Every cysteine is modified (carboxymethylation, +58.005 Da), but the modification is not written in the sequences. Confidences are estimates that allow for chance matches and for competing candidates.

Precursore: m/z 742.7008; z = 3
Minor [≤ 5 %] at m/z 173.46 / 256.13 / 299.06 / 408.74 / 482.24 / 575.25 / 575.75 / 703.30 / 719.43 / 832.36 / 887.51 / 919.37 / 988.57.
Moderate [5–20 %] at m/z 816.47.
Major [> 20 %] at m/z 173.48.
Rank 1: NP(+15.99)SAM(+15.99)AVESFTATAPFVQIGR, probability 0.35
Neutral mass: 2225.081 Da
Assignments: 408.74 -> y(7)++ | 703.30 -> b(7) | 719.43 -> y(6) | 816.47 -> y(7) | 832.36 -> b(8) | 887.51 -> y(8) | 919.37 -> b(9) | 988.57 -> y(9)

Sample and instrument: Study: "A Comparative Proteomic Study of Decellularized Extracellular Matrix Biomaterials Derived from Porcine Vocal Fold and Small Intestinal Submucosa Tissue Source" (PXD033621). Sample organism: Sus scrofa. Experimental condition: material: small intestinal submucosa; treatment: decellularized (commercial). Digestion of the proteins employed trypsin. Spectra were acquired on Orbitrap Fusion.